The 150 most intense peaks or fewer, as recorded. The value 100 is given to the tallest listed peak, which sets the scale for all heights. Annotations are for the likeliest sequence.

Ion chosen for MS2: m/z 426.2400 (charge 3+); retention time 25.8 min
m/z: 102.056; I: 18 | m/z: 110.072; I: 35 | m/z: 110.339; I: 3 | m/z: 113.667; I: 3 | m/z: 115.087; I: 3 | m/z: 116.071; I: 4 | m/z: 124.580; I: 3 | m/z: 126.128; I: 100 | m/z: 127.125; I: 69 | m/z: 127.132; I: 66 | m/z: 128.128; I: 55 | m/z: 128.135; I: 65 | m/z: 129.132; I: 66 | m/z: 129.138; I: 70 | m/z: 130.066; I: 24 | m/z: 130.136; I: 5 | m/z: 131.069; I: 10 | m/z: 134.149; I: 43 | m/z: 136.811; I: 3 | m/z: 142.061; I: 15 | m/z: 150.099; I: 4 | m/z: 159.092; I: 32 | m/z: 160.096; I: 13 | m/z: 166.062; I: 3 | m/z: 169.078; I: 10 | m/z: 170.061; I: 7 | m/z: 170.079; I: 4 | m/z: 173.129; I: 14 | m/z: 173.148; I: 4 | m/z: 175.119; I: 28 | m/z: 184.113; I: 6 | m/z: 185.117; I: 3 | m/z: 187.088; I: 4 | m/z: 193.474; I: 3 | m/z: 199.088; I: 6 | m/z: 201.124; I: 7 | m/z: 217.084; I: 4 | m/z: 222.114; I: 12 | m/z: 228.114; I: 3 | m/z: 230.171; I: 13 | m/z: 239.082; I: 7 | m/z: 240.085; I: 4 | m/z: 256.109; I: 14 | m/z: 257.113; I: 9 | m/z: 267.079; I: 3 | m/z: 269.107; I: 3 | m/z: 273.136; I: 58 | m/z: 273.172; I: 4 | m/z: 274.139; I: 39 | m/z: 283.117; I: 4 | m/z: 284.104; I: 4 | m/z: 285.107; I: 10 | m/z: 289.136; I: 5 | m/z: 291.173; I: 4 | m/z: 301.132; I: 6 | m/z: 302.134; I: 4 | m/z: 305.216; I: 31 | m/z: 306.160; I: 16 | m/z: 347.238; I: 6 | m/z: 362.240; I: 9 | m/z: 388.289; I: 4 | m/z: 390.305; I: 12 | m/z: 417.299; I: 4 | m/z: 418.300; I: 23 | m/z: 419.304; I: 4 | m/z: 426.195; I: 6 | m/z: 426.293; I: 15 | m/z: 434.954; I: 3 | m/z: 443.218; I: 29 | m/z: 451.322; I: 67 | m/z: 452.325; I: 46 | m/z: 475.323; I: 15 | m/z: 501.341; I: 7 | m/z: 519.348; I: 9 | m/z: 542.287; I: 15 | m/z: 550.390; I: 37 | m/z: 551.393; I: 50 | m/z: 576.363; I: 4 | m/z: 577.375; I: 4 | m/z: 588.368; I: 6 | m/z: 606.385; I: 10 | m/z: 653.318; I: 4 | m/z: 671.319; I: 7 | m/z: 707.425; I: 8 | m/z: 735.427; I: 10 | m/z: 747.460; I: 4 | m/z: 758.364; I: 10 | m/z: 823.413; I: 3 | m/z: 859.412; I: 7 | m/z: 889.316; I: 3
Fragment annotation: 126.128 [tag reporter], 129.138 [tag reporter], 127.125 [tag reporter], 127.132 [tag reporter], 129.132 [tag reporter], 128.135 [tag reporter], 128.128 [tag reporter], 134.149 [tag reporter], 110.072 [immonium H], 305.216 [cleaved tag], 443.218 [y3], 175.119 [y1], 418.300 [b1], 102.056 [immonium E], 306.160 [y2], 542.287 [y4], 222.114 [y3^2+], 390.305 [a1], 735.427 [b4], 606.385 [b3], 758.364 [y6], 519.348 [b2], 707.425 [a4], 859.412 [y7], 501.341 [b2-H2O], 588.368 [b3-H2O], 289.136 [y2-NH3], 130.136 [tag reporter], 653.318 [y5-H2O], 419.304 [b1 iso1]
Peptide: [TMTpro]-LTSEVHMR, 99%
Modifications: a TMTpro tag on the N-terminus | Molecular formula: C48[13C]7H94N14[15N]2O16S | Calculated monoisotopic mass: 1275.6930 Da | Species: Mus musculus | Residues the ladder does not order: none

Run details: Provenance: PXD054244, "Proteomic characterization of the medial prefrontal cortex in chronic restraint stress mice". The sample was sourced from Mus musculus. Experimental condition: material: medial prefrontal cortex. Cleaved with trypsin. The experiment used Orbitrap Fusion Lumos as its mass spectrometer.